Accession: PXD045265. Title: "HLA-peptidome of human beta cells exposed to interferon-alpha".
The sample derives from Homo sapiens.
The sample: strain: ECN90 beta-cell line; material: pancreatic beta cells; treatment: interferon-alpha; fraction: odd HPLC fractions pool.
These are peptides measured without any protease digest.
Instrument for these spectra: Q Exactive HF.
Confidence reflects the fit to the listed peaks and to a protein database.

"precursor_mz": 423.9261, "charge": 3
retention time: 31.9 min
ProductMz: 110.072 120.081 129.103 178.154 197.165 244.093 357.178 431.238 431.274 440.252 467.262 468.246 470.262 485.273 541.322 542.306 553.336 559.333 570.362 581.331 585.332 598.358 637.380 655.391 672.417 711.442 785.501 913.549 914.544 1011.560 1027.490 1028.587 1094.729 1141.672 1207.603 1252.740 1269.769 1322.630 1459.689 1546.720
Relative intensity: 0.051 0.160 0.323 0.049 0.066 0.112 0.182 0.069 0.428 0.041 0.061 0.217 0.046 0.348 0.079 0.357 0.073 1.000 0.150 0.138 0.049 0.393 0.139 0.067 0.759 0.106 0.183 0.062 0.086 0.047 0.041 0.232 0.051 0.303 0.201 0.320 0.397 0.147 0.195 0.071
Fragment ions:
129.103: y1-18
244.093: NE internal
357.178: LNE internal
431.274: y4
467.262: b4-18
468.246: b4-17
470.262: LNEI internal
485.273: b4
542.306: y5-17
559.333: y5
570.362: a5
581.331: b5-17
598.358: b5
655.391: y6-17
672.417: y6
711.442: b6
785.501: y7
914.544: y8
1011.560: y9-17
1028.587: y9
1141.672: y10
1269.769: parent
Interpretation: KLNEILQARGK
Posterior probability: 0.98
Modified residues: none; Molecular formula: C55H100N18O16; Error: +0.0 ppm; Share of listed intensity explained: 76%; Neutral mass: 1268.756 Da; Order taken from the database: A8-K11